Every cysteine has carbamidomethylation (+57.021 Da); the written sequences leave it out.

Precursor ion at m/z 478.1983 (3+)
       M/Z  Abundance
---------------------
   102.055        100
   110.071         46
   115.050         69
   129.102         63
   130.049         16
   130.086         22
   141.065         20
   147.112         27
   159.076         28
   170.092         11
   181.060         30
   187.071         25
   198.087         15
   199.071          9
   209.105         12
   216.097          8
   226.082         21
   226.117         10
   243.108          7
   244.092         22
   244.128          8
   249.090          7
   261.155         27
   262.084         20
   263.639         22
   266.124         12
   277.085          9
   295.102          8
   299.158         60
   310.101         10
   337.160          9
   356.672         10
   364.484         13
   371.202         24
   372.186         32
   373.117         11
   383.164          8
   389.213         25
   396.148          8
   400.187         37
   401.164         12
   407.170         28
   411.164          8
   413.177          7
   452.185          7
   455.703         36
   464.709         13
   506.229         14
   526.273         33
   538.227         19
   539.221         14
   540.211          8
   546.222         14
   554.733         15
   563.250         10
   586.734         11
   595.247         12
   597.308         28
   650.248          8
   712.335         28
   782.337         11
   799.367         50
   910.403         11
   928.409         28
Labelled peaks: 102.055 -> imm. E, 110.071 -> imm. H, 115.050 -> b(2), 129.102 -> y(1)-H2O, 130.086 -> y(1)-NH3, 147.112 -> y(1), 159.076 -> int(GE-CO), 187.071 -> int(GE), 209.105 -> int(AH), 216.097 -> a(3), 226.082 -> b(3)-H2O, 243.108 -> int(QN), 244.092 -> b(3), 244.128 -> y(2)-NH3, 249.090 -> int(M(ox)E-CO), 261.155 -> y(2), 262.084 -> int(NM(ox)), 263.639 -> y(4)++, 266.124 -> int(HQ), 277.085 -> int(M(ox)E), 299.158 -> y(5)++, 337.160 -> int(AHQ), 356.672 -> y(6)++, 371.202 -> y(3)-H2O, 372.186 -> y(3)-NH3, 389.213 -> y(3), 400.187 -> y(7)++, 411.164 -> int(SDAH), 452.185 -> int(DAHQ), 455.703 -> y(8)-H2O++, 464.709 -> y(8)++, 506.229 -> y(9)-CH4SO++, 526.273 -> y(4), 538.227 -> y(9)++, 563.250 -> y(10)-CH4SO++, 586.734 -> y(10)-NH3++, 595.247 -> y(10)++, 597.308 -> y(5), 712.335 -> y(6), 782.337 -> y(7)-NH3, 799.367 -> y(7), 910.403 -> y(8)-H2O, 928.409 -> y(8)
Hits: {"GGENM(ox)ESDAHQNK": "very strong, 99%"}
PTMs: oxidation on M5 | Elemental formula: C54H85N19O25S | Calculated monoisotopic mass: 1431.5685 Da | Mass error: +3.2 ppm | Share of listed intensity explained: 80% | Backbone bonds with an ion: 11 of 12 | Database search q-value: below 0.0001 | Source protein: TMED2 (MEDL_67900, A0A8S3VIF2) | Protein positions: 121-133 | Protein's organism: Mytilus edulis | Order taken from the database: none

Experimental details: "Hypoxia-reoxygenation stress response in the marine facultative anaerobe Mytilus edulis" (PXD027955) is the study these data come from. The sample comes from Mytilus edulis. Experimental condition: material: digestive gland mitochondria; extract: phosphoprotein enrichment; treatment: hypoxia-reoxygenation (10 min anoxia, 15 min reoxygenation). The protease used was trypsin. Acquired on Q Exactive.